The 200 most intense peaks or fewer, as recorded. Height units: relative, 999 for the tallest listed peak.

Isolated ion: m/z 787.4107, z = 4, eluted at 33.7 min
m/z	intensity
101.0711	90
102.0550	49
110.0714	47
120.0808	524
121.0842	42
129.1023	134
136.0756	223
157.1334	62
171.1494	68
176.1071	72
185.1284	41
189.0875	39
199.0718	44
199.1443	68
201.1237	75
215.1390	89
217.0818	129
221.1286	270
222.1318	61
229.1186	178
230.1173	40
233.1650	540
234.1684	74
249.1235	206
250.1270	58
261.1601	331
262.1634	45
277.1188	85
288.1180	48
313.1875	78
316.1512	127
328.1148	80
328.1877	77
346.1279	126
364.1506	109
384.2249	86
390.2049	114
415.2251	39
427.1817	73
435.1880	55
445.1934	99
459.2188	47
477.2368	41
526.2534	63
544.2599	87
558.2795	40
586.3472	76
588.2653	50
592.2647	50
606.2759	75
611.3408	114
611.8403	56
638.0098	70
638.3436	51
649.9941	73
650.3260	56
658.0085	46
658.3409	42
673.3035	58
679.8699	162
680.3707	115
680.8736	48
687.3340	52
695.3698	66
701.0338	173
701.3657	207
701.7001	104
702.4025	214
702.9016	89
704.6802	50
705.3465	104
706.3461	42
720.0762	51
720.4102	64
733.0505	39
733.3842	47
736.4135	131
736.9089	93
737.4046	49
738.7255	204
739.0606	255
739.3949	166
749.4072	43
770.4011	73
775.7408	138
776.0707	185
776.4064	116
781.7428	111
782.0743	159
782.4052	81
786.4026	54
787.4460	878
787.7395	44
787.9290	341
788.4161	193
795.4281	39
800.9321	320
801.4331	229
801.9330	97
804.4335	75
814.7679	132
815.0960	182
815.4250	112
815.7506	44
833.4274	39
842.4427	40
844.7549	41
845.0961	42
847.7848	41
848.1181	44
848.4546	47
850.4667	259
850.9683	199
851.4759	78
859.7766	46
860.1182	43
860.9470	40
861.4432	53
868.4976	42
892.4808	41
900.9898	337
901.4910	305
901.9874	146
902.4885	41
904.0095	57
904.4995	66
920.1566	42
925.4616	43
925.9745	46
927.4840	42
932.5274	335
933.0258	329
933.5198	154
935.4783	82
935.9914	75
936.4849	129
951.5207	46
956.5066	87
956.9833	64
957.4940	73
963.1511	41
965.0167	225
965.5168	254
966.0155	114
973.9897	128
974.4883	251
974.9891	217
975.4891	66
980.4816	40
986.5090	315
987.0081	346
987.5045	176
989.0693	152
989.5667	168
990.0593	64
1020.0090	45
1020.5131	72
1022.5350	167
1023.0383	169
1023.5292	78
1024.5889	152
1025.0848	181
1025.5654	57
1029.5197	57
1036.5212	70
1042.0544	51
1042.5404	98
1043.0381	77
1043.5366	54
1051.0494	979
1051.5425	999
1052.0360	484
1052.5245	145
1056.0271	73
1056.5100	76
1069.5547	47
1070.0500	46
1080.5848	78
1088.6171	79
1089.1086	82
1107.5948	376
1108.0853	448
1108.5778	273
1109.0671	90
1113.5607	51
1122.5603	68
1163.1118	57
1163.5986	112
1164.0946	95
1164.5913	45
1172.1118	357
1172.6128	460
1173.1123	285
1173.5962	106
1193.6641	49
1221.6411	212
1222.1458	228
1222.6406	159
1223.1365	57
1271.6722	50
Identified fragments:
- 611.3408: y11^2+
- 679.8699: y12^2+
- 736.4135: y13^2+
- 800.9321: y14^2+
- 850.4667: y15^2+
- 900.9898: y16^2+
- 965.0167: y17^2+
- 1022.5350: y18^2+
- 1051.0494: y19^2+
- 701.0338: y19^3+
- 1107.5948: y20^2+
- 738.7255: y20^3+
- 1172.1118: y21^2+
- 781.7428: y21^3+
- 1221.6411: y22^2+
- 814.7679: y22^3+
- 847.7848: y23^3+
- 261.1601: b2
- 390.2049: b3
- 477.2368: b4
- 606.2759: b5
- 705.3465: b6
- 129.1023: y1-H2O
- 892.4808: y16-NH3^2+
- 956.5066: y17-NH3^2+
- 1042.0544: y19-H2O^2+
- 1042.5404: y19-NH3^2+
- 1163.1118: y21-H2O^2+
- 1163.5986: y21-NH3^2+
- 459.2188: b4-H2O
- 588.2653: b5-H2O
- 687.3340: b6-H2O
- 233.1650: a2
- 157.1334: int IA-CO
- 171.1494: int VV-CO
- 185.1284: int IA
- 189.0875: int ES-CO
- 199.0718: int ES-H2O
- 199.1443: int VV
- 201.1237: int TV
- 217.0818: int ES
- 229.1186: int EV
- 249.1235: int FE-CO
- 277.1188: int FE
- 316.1512: int SEV
- 328.1148: int ESE-H2O
- 328.1877: int EVV
- 346.1279: int ESE
- 364.1506: int FES
- 445.1934: int ESEV
- 101.0711: Q immonium
- 102.0550: E immonium
- 110.0714: H immonium
- 120.0808: F immonium
- 136.0756: Y immonium
- 121.0842: F immonium isotope
- 234.1684: a2 isotope
- 250.1270: int FE-CO isotope
- 262.1634: b2 isotope
- 611.8403: y11^2+ isotope
- 680.3707: y12^2+ isotope
- 680.8736: y12^2+ 2nd isotope
- 701.3657: y19^3+ isotope
- 701.7001: y19^3+ 2nd isotope
- 706.3461: b6 isotope
- 736.9089: y13^2+ isotope
- 737.4046: y13^2+ 2nd isotope
- 739.0606: y20^3+ isotope
- 739.3949: y20^3+ 2nd isotope
- 782.0743: y21^3+ isotope
- 782.4052: y21^3+ 2nd isotope
- 801.4331: y14^2+ isotope
- 801.9330: y14^2+ 2nd isotope
- 815.0960: y22^3+ isotope
- 815.4250: y22^3+ 2nd isotope
- 848.1181: y23^3+ isotope
- 848.4546: y23^3+ 2nd isotope
- 850.9683: y15^2+ isotope
- 851.4759: y15^2+ 2nd isotope
- 901.4910: y16^2+ isotope
- 901.9874: y16^2+ 2nd isotope
- 902.4885: y16^2+ 3rd isotope
- 965.5168: y17^2+ isotope
- 966.0155: y17^2+ 2nd isotope
- 1023.0383: y18^2+ isotope
- 1043.0381: y19-NH3^2+ isotope
- 1043.5366: y19-NH3^2+ 2nd isotope
- 1051.5425: y19^2+ isotope
- 1052.0360: y19^2+ 2nd isotope
- 1164.0946: y21-NH3^2+ isotope
- 1164.5913: y21-NH3^2+ 2nd isotope
- 1172.6128: y21^2+ isotope
- 1173.1123: y21^2+ 2nd isotope
- 1222.1458: y22^2+ isotope
- 1222.6406: y22^2+ 2nd isotope
- 1223.1365: y22^2+ 3rd isotope
Proposed sequence: LFESEVVEIGDQTVEIHGIAREAGYRTK
Estimated confidence: 0.99
Competing matches: n/a
Molecular formula: C138H220N38O46
Precursor mass error: +3.0 ppm
Matched intensity: 59%
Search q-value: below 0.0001
Measured neutral mass: 3145.614 Da

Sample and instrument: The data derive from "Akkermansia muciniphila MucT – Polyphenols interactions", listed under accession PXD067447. Species of origin: Akkermansia muciniphila ATCC BAA-835. The enzyme used for digestion was trypsin. Peptides were fragmented with HCD and the spectra were recorded on Orbitrap Exploris 480.